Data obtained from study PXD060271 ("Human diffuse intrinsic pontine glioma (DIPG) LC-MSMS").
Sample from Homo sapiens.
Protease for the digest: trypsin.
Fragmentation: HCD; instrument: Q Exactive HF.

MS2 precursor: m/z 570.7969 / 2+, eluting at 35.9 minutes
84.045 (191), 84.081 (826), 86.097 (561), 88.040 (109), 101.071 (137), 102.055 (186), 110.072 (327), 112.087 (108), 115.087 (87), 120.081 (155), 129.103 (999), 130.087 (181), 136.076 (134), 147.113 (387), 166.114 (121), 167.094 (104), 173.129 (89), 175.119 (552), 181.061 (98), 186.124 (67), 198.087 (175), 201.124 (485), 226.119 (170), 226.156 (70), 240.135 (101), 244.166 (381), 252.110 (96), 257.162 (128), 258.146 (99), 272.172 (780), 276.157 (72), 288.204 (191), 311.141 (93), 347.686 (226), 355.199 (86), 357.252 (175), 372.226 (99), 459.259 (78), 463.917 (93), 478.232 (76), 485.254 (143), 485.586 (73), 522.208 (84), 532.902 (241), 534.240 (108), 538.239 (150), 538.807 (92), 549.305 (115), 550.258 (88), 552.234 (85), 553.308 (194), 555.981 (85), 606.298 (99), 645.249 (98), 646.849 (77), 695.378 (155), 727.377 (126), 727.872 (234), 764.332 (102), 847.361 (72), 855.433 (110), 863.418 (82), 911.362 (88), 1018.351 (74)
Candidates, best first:
* GGHM[Oxidation]IAVSPQK, 90%
Modified residues: oxidation on M4
Formula: C48H81N15O15S
Theoretical neutral mass: 1139.5757 Da
Share of listed intensity explained: 35%
Bonds covered: 4 of 10
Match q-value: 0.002
Source protein: YEATS domain-containing protein 2 (YEATS2, Q9ULM3)
Order taken from the database: G1-H3, M4-V7, P9-Q10
Fragment ions:
84.045 191 imm Q-NH3
84.081 826 imm K-NH3
86.097 561 imm L/I
88.040 109 ?
101.071 137 imm Q
102.055 186 ?
110.072 327 imm H
112.087 108 ?
115.087 87 ?
120.081 155 ?
129.103 999 y1-H2O
130.087 181 y1-NH3
136.076 134 ?
147.113 387 y1
166.114 121 ?
167.094 104 ?
173.129 89 ?
175.119 552 ?
181.061 98 ?
186.124 67 ?
198.087 175 ?
201.124 485 ?
226.119 170 ?
226.156 70 ?
240.135 101 ?
244.166 381 ?
252.110 96 b3
257.162 128 y2-H2O
258.146 99 y2-NH3
272.172 780 ?
276.157 72 ?
288.204 191 ?
311.141 93 ?
347.686 226 ?
355.199 86 y3-NH3
357.252 175 ?
372.226 99 y3
459.259 78 y4
463.917 93 ?
478.232 76 ?
485.254 143 ?
485.586 73 ?
522.208 84 ?
532.902 241 ?
534.240 108 ?
538.239 150 ?
538.807 92 ?
549.305 115 ?
550.258 88 ?
552.234 85 ?
553.308 194 ?
555.981 85 ?
606.298 99 ?
645.249 98 ?
646.849 77 ?
695.378 155 ?
727.377 126 ?
727.872 234 ?
764.332 102 ?
847.361 72 ?
855.433 110 ?
863.418 82 ?
911.362 88 ?
1018.351 74 ?